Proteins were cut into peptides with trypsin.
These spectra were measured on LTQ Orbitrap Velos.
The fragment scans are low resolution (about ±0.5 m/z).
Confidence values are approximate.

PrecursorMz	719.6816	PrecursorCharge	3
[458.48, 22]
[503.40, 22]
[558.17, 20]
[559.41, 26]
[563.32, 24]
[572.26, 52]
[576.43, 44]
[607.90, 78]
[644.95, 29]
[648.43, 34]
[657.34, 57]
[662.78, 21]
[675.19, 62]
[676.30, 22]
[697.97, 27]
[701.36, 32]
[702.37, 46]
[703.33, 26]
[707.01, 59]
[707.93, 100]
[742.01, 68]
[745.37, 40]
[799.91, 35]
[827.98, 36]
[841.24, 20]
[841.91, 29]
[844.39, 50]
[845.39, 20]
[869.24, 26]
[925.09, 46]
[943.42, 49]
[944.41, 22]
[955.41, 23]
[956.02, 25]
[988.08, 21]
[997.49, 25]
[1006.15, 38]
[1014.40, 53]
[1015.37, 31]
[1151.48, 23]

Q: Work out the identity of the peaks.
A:
559.41,y5
563.32,b12-18(2+)
572.26,b12(2+)
576.43,y11(2+)
607.90,b13(2+)
644.95,y12(2+)
657.34,b14(2+)
662.78,y19(3+)
675.19,b8
676.30,b8+i
697.97,b15-18(2+)
707.01,b15(2+)
742.01,y14(2+)
745.37,y7
827.98,y16(2+)
841.24,a10 or b18-18(2+)
844.39,y8
845.39,y8+i
869.24,b10
925.09,y18(2+)
943.42,y9
944.41,y9+i
955.41,b20(2+)
1006.15,b21(2+)
1014.40,y10
1015.37,y10+i
1151.48,y11

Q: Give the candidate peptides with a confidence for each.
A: GGGHGHGDGHHHAVVGETPLTK
Conf.: 0.99
Alternatives: nothing close

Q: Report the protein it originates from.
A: NADH dehydrogenase [ubiquinone] 1 beta subcomplex subunit 3 (BEMITA_LOCUS7856, A0A9P0A8P6), residues 2 to 23.